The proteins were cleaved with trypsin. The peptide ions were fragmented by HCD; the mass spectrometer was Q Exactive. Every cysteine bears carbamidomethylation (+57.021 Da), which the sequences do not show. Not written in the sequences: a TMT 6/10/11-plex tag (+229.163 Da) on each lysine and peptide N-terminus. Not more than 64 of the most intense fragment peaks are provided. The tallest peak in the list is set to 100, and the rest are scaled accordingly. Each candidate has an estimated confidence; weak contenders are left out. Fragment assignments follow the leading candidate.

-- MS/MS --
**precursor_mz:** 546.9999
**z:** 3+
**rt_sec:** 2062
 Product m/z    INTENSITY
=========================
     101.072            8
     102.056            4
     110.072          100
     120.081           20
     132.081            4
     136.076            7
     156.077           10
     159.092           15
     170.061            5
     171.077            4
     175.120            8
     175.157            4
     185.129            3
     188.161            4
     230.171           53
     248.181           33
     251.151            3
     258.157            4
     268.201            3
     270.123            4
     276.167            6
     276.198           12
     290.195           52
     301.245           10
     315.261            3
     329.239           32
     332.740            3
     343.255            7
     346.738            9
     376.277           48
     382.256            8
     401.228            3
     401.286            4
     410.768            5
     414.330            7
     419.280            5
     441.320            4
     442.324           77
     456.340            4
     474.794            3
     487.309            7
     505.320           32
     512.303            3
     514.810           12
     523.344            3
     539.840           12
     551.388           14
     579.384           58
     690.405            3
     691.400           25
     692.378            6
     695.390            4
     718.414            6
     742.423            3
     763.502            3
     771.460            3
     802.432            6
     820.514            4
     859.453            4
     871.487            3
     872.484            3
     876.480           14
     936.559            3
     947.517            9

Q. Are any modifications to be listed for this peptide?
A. No, nothing to report.

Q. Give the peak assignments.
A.
y1 376.277
y2 505.320
y3 691.400
y5 876.480
y6 947.517
b1 329.239
b2 442.324
b3 579.384
b3++ 290.195
b4++ 346.738
b5 763.502
b5++ 382.256
b6++ 410.768
b7++ 474.794
y2-H2O 487.309
y4-NH3 802.432
y4-H2O++ 401.228
y5-NH3 859.453
a1 301.245
a2 414.330
a3 551.388
int(LA) 185.129
int(IH) 251.151
immonium Q 101.072
immonium E 102.056
immonium H 110.072
immonium W 159.092
whole tag 230.171

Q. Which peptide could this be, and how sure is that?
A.
* VIHLAGQWEK [confident]

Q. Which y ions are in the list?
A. y1, y2, y3, y5 and y6.

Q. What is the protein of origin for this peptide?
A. Coiled-coil domain-containing protein 22 (CCDC22, O60826), residues 414 to 423.

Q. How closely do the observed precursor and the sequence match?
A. The calculated m/z equals 546.9959; accordingly, the error equals +7.3 ppm.